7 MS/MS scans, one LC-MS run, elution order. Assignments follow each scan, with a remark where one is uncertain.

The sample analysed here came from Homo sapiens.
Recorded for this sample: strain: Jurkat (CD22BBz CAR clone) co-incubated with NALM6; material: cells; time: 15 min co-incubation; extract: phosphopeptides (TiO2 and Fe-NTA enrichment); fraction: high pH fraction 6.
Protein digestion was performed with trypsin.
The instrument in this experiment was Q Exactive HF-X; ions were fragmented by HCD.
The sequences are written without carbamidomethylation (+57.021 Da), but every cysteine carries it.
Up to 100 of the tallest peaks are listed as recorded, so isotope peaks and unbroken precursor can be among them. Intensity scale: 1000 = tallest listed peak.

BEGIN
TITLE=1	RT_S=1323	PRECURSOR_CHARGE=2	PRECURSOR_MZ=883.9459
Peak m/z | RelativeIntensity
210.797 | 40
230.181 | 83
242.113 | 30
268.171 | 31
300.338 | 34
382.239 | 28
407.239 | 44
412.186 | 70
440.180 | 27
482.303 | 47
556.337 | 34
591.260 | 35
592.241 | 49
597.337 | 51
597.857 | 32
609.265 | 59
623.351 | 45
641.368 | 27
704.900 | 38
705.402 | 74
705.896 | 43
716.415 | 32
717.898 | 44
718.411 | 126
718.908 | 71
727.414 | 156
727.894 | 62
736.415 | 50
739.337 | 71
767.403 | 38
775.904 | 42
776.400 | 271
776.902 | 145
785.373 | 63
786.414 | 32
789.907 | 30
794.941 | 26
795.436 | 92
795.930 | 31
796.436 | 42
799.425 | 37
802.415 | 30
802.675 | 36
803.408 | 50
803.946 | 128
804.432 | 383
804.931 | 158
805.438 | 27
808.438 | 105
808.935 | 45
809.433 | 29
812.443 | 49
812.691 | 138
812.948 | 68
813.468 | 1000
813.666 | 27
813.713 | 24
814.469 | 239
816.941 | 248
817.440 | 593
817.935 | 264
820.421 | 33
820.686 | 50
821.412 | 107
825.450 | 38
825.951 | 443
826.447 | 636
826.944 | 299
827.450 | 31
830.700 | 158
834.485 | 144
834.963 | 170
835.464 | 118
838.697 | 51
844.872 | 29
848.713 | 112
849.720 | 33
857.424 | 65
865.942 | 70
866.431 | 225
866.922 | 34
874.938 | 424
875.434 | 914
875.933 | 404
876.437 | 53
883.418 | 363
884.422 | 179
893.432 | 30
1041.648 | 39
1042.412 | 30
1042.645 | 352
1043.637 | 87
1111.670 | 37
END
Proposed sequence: QSPGSTS(ph)PK(+4)PPHTLSR(+6), probability 35%
Fragment matches: 242.113 internal SPG, 268.171 y2, 440.180 b5-NH3, 482.303 y4, 556.337 y10-H3PO4²⁺, 716.415 y6, 727.414 y14-H3PO4²⁺, 776.400 y14²⁺, 776.902 y14²⁺+i, 785.373 b15-NH3²⁺, 813.468 y7, 814.469 y7+i, 834.963 p-H3PO4²⁺, 835.464 p-H3PO4²⁺+i, 874.938 p-H2O²⁺, 875.434 p-NH3²⁺, 875.933 p-NH3²⁺+i, 876.437 p-NH3²⁺+2i, 1042.645 y9, 1111.670 y10-H3PO4

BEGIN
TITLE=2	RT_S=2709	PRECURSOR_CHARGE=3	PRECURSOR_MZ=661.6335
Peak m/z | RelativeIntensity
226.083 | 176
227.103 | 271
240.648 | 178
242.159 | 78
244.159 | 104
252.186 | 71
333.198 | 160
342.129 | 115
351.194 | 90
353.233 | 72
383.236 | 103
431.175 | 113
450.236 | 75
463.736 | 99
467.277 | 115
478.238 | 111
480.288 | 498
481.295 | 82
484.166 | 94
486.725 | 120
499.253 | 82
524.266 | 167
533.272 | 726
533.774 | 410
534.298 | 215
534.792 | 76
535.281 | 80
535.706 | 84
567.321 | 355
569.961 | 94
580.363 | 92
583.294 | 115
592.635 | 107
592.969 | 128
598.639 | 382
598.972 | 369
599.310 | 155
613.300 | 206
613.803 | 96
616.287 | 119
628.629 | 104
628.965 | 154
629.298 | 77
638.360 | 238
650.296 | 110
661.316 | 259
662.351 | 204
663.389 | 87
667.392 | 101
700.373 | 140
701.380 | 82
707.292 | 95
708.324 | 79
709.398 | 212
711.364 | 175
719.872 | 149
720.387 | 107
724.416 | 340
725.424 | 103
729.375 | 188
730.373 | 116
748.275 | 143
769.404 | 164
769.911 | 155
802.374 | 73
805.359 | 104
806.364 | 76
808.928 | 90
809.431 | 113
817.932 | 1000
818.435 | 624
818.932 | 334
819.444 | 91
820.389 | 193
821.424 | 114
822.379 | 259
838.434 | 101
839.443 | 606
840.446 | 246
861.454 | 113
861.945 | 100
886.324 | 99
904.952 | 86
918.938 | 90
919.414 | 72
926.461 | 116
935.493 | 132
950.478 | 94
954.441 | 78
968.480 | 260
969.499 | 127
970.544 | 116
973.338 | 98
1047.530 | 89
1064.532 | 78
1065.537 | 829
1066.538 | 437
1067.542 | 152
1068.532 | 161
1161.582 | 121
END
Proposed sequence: S(ph)CSEEK(+4)IPEDGSLNTTK(+4), probability 80%; SCS(ph)EEK(+4)IPEDGSLNTTK(+4), probability 15%
Fragment matches (best match): 252.186 y2, 342.129 internal PED, 353.233 y3, 467.277 y4, 524.266 y10-H2O²⁺, 533.272 y10²⁺, 533.774 y10²⁺+i, 580.363 y5, 667.392 y6, 707.292 b6-H3PO4, 724.416 y7, 725.424 y7+i, 820.389 b7-H3PO4, 821.424 y8-H2O, 839.443 y8, 840.446 y8+i, 950.478 y9-H2O, 968.480 y9, 1047.530 y10-H2O, 1065.537 y10, 1066.538 y10+i, 1067.542 y10+2i

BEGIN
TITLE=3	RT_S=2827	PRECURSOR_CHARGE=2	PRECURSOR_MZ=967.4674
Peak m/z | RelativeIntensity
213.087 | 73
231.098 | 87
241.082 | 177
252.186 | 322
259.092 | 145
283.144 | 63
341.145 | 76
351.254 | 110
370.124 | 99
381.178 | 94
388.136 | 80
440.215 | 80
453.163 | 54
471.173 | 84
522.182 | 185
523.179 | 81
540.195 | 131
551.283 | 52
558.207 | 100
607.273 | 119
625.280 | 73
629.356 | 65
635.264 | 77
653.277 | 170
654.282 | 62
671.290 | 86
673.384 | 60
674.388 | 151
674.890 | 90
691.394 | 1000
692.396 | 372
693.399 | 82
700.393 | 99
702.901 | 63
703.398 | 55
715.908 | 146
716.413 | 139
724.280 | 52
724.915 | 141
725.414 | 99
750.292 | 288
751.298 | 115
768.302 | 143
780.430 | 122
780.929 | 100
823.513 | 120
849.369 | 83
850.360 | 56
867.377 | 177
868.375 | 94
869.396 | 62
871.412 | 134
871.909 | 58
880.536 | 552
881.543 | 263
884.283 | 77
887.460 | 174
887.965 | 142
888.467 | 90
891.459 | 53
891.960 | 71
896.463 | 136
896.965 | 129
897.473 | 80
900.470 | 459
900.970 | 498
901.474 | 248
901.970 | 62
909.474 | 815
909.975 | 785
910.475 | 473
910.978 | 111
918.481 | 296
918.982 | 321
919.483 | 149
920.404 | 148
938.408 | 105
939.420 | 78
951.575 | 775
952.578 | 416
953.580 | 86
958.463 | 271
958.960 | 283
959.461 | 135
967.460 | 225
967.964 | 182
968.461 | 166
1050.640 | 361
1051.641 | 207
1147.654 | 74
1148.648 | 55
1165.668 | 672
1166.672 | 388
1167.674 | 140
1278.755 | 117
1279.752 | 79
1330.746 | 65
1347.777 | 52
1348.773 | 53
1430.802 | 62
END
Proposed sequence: EEETS(ph)IDVAGK(+4)PNEVTK(+4), probability 98%
Chemical formula: C77H121[2H]8N20O35P
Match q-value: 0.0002
Fragment matches: 231.098 a2, 241.082 b2-H2O, 252.186 y2, 259.092 b2, 341.145 internal PNE, 351.254 y3, 370.124 b3-H2O, 388.136 b3, 440.215 internal PNEV, 471.173 b4-H2O, 558.207 b5-H3PO4, 671.290 b6-H3PO4, 673.384 y6-H2O, 674.388 y13-H3PO4²⁺, 674.890 y13-H3PO4²⁺+i, 691.394 y6, 692.396 y6+i, 693.399 y6+2i, 724.915 y14-H3PO4²⁺, 725.414 y14-H3PO4²⁺+i, 823.513 y7, 880.536 y8, 881.543 y8+i, 918.481 p-H3PO4²⁺, 918.982 p-H3PO4²⁺+i, 919.483 p-H3PO4²⁺+2i, 951.575 y9, 952.578 y9+i, 953.580 y9+2i, 958.463 p-H2O²⁺, 958.960 p-H2O²⁺+i, 959.461 p-H2O²⁺+2i, 1050.640 y10, 1051.641 y10+i, 1147.654 y11-H2O, 1148.648 y11-H2O+i, 1165.668 y11, 1166.672 y11+i, 1167.674 y11+2i, 1278.755 y12, 1279.752 y12+i, 1347.777 y13-H3PO4, 1348.773 y13-H3PO4+i

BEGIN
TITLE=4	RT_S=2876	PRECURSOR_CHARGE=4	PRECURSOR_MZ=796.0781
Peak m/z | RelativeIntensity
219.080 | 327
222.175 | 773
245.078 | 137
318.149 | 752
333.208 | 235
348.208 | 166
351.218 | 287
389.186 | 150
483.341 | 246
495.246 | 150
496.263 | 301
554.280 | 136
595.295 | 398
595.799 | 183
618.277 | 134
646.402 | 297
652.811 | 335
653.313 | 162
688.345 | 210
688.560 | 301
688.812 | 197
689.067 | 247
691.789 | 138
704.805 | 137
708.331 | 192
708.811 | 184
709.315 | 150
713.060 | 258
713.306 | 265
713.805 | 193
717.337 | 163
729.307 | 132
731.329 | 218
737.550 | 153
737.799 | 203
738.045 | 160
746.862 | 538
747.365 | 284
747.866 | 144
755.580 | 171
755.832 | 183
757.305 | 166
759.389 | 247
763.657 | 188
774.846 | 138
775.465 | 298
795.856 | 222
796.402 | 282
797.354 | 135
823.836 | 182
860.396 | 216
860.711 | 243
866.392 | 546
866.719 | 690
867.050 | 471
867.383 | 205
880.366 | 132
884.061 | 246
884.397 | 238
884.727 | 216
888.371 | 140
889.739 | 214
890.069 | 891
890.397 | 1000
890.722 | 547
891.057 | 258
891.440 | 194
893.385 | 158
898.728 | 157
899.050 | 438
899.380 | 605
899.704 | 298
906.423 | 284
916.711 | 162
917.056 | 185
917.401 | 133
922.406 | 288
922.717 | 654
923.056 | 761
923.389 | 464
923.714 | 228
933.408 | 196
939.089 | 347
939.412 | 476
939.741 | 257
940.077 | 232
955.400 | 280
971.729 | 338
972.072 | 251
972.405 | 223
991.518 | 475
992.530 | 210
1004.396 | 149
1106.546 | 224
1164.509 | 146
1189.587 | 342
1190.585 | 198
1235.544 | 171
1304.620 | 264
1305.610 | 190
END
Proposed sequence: GLM(ox)AGGR(+6)PEGQYS(ph)EDEDT(ph)DTDEYK(+4)EAK(+4), probability 80%; GLM(ox)AGGR(+6)PEGQY(ph)SEDEDT(ph)DTDEYK(+4)EAK(+4), probability 15%
Fragment matches (best match): 222.175 y2, 318.149 b3, 333.208 y3-H2O, 348.208 internal AGGR(+6), 351.218 y3, 389.186 b4, 483.341 y4, 496.263 y8²⁺, 554.280 internal EYK(+4)E, 595.295 y10-H3PO4²⁺, 595.799 y10-H3PO4²⁺+i, 646.402 y5, 652.811 y11-H3PO4²⁺, 653.313 y11-H3PO4²⁺+i, 717.337 y12-H3PO4²⁺, 774.846 y13-H3PO4²⁺, 823.836 y13²⁺, 891.440 b9, 991.518 y8, 992.530 y8+i, 1004.396 y25³⁺, 1106.546 y9, 1189.587 y10-H3PO4, 1190.585 y10-H3PO4+i, 1304.620 y11-H3PO4

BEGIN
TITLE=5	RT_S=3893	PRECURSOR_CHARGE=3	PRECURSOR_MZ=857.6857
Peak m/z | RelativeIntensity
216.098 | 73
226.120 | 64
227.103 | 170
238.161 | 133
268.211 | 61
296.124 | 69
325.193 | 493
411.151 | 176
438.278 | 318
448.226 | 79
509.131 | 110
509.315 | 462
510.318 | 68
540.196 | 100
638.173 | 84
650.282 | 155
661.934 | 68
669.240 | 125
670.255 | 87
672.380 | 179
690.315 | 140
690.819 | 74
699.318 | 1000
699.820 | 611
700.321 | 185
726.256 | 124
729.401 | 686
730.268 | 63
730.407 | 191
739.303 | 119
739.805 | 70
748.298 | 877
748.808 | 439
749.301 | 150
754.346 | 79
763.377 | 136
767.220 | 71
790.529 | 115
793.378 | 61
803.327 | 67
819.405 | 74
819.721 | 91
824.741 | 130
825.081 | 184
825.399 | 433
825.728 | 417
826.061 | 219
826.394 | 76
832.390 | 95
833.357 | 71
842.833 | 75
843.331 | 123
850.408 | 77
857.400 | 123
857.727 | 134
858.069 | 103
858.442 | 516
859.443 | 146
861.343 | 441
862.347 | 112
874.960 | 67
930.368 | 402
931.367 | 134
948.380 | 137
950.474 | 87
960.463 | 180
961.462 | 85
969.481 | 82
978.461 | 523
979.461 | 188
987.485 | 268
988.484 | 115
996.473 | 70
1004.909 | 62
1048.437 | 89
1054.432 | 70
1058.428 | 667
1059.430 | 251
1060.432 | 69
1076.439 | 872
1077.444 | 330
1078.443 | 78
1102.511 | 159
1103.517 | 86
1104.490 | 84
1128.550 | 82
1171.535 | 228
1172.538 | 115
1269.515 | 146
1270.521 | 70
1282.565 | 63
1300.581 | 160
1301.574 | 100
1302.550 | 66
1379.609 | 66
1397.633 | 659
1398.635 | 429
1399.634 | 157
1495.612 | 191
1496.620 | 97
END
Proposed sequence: SR(+6)S(ph)ESDLSQPES(ph)DEEGYALSGR(+6), probability 65%; SR(+6)SES(ph)DLSQPES(ph)DEEGYALSGR(+6), probability 30%
Fragment matches (best match): 216.098 internal SQ, 226.120 internal QP, 227.103 internal PE, 238.161 y2, 325.193 y3, 438.278 y4, 448.226 b4-H3PO4, 509.131 internal PES(ph)D, 509.315 y5, 510.318 y5+i, 638.173 internal PES(ph)DE, 650.282 b6-H3PO4, 672.380 y6, 699.318 y13-H3PO4²⁺, 699.820 y13-H3PO4²⁺+i, 700.321 y13-H3PO4²⁺+2i, 729.401 y7, 730.407 y7+i, 739.303 y13-H2O²⁺, 739.805 y13-H2O²⁺+i, 763.377 b7-H3PO4, 767.220 internal PES(ph)DEE, 803.327 y14-H2O²⁺, 833.357 a7, 843.331 b7-H2O, 850.408 b8-H3PO4, 861.343 b7, 862.347 b7+i, 930.368 b8-H2O, 931.367 b8-H2O+i, 948.380 b8, 969.481 y9-H2O, 978.461 b9-H3PO4, 979.461 b9-H3PO4+i, 987.485 y9, 988.484 y9+i, 1004.909 y18-NH3²⁺, 1048.437 a9, 1058.428 b9-H2O, 1059.430 b9-H2O+i, 1060.432 b9-H2O+2i, 1076.439 b9, 1077.444 b9+i, 1078.443 b9+2i, 1102.511 y10, 1103.517 y10+i, 1171.535 y11-H3PO4, 1172.538 y11-H3PO4+i, 1269.515 y11, 1270.521 y11+i, 1300.581 y12-H3PO4, 1301.574 y12-H3PO4+i, 1397.633 y13-H3PO4, 1398.635 y13-H3PO4+i, 1399.634 y13-H3PO4+2i, 1495.612 y13, 1496.620 y13+i

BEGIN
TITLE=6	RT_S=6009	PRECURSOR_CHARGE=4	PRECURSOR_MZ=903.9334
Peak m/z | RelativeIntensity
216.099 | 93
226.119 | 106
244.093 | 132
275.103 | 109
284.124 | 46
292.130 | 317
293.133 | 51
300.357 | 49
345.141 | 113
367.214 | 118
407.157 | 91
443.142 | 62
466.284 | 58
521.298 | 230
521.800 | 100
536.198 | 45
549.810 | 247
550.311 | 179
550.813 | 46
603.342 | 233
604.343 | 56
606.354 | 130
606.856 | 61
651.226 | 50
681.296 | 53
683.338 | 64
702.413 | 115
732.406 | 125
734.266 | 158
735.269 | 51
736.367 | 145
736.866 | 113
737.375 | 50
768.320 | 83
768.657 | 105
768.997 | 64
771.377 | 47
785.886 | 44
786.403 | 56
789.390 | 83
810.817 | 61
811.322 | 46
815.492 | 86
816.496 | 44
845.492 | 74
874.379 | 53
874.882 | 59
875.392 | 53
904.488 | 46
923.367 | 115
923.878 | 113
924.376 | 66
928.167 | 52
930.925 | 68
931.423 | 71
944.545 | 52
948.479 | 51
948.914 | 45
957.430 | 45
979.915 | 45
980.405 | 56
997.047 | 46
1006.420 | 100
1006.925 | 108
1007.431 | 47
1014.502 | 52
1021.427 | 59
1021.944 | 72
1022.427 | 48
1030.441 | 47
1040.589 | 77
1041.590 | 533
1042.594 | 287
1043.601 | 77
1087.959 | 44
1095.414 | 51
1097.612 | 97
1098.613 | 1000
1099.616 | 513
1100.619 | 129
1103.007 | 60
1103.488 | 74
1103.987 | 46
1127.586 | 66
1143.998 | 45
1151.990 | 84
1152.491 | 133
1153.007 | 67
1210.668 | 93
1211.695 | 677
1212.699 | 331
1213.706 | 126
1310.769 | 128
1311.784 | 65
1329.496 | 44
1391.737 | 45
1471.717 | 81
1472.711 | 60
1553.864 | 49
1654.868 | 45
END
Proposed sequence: YQDEDT(ph)PPQEHISPQITNEVIGPELVHVSEK(+4), probability 55%; YQDEDTPPQEHIS(ph)PQITNEVIGPELVHVSEK(+4), probability 45%
Fragment matches (best match): 216.099 internal TN, 226.119 internal PQ, 244.093 internal QD, 275.103 b2-NH3, 284.124 internal GPE, 292.130 b2, 293.133 b2+i, 345.141 internal TNE, 367.214 y3, 407.157 b3, 466.284 y4, 521.298 y9²⁺, 521.800 y9²⁺+i, 536.198 b4, 549.810 y10²⁺, 550.311 y10²⁺+i, 550.813 y10²⁺+2i, 603.342 y5, 604.343 y5+i, 606.354 y11²⁺, 606.856 y11²⁺+i, 651.226 b5, 683.338 internal PQITNE, 702.413 y6, 734.266 b6-H3PO4, 735.269 b6-H3PO4+i, 810.817 b13²⁺, 811.322 b13²⁺+i, 815.492 y7, 816.496 y7+i, 874.379 b15-H3PO4²⁺, 874.882 b15-H3PO4²⁺+i, 923.367 b15²⁺, 930.925 b16-H3PO4²⁺, 931.423 b16-H3PO4²⁺+i, 944.545 y8, 979.915 b16²⁺, 997.047 y18²⁺, 1021.427 b17-H2O²⁺, 1030.441 b17²⁺, 1041.590 y9, 1042.594 y9+i, 1043.601 y9+2i, 1098.613 y10, 1099.616 y10+i, 1100.619 y10+2i, 1103.007 b19-H3PO4²⁺, 1151.990 b19²⁺, 1152.491 b19²⁺+i, 1211.695 y11, 1212.699 y11+i, 1213.706 y11+2i, 1310.769 y12, 1553.864 y14

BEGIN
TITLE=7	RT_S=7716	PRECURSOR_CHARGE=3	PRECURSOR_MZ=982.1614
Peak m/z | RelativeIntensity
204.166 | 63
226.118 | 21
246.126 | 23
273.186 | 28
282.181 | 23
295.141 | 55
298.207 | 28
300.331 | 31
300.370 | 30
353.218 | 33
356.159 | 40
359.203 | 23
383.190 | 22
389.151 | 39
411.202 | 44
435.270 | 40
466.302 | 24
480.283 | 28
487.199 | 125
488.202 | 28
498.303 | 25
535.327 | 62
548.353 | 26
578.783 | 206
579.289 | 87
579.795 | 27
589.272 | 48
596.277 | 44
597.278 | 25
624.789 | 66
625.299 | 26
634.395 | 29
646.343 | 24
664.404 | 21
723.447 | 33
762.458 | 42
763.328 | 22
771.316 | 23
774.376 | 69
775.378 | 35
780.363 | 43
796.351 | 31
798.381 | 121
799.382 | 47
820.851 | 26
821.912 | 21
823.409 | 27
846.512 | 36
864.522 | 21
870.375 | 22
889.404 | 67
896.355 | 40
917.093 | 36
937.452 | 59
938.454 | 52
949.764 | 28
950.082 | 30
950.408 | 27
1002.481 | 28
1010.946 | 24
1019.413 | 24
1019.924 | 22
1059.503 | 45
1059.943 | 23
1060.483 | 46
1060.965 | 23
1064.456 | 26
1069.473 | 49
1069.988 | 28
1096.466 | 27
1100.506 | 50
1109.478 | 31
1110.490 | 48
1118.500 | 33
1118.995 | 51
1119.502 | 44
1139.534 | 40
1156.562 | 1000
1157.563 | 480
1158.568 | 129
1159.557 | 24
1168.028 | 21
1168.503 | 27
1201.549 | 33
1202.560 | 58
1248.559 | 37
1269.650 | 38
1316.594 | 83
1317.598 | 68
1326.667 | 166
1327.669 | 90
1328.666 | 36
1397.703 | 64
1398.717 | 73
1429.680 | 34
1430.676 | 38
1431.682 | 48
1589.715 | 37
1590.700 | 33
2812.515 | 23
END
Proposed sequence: ASQS(ph)MPTIPALALSVAGIPGLDEANTSPR, probability 45%; AS(ph)QSMPTIPALALSVAGIPGLDEANTSPR, probability 25%; ASQSMPT(ph)IPALALSVAGIPGLDEANTSPR, probability 15%
Fragment matches (best match): 282.181 internal IPA, 353.218 internal PALA, 356.159 b4-H3PO4, 359.203 y3, 383.190 internal PGLD, 466.302 internal PALAL, 480.283 internal PTIPA, 487.199 b5-H3PO4, 488.202 b5-H3PO4+i, 578.783 y11²⁺, 579.289 y11²⁺+i, 579.795 y11²⁺+2i, 774.376 y7, 775.378 y7+i, 798.381 b8-H3PO4, 799.382 b8-H3PO4+i, 889.404 y8, 896.355 b8, 1002.481 y9, 1059.503 y10, 1064.456 b10, 1139.534 y11-NH3, 1156.562 y11, 1157.563 y11+i, 1158.568 y11+2i, 1248.559 b12, 1269.650 y12, 1326.667 y13, 1327.669 y13+i, 1328.666 y13+2i, 1397.703 y14, 1398.717 y14+i, 1430.676 b14-H2O, 1431.682 b14-NH3